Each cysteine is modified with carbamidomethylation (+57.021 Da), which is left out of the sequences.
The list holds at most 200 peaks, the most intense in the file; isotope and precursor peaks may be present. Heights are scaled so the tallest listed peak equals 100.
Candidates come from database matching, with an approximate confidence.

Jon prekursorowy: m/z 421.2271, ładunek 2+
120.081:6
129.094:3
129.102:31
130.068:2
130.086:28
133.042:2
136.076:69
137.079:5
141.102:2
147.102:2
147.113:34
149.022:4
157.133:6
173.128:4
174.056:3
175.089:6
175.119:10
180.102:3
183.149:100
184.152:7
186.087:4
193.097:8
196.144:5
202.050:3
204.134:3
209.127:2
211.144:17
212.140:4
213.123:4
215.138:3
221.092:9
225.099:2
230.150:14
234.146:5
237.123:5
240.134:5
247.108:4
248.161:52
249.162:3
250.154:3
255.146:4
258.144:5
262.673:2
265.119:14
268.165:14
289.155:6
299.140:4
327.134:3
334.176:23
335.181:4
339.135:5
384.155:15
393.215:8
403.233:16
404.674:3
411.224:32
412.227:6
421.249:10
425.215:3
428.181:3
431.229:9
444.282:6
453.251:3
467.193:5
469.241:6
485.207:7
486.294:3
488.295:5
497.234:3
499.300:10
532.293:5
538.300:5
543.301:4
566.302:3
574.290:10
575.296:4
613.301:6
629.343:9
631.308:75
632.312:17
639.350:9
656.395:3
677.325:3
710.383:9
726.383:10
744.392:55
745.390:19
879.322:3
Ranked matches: {"PLGYYTK": "very strong"}
Formula: C41H60N8O11
Theoretical neutral mass: 840.4382 Da
Bonds covered: 6 of 6
Measured neutral mass: 840.440 Da
Order not shown by the fragments: none
Peak assignments:
183.149: a2
631.308: y5
136.076: Imm-Y
744.392: y6
248.161: y2
147.113: y1
411.224: y3
129.102: y1-H2O
130.086: y1-NH3
334.176: int. LGY
745.390: y6 13C
211.144: b2
632.312: y5 13C
403.233: a4
384.155: int. GYY
265.119: int. YT
268.165: b3
230.150: y2-H2O
726.383: y6-H2O
574.290: y4
221.092: int. GY
431.229: b4
393.215: y3-H2O
193.097: int. GY-CO
184.152: a2 13C
613.301: y5-H2O
412.227: y3 13C
237.123: int. YT-CO
137.079: Imm-Y 13C
247.108: int. YT-H2O
299.140: int. YY-CO
335.181: int. LGY 13C
575.296: y4 13C
327.134: int. YY
249.162: y2 13C
677.325: b6-H2O
428.181: int. YYT
250.154: b3-H2O

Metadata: Proteolysis was carried out with trypsin. The peptide ions were fragmented by HCD; the mass spectrometer was Q Exactive HF.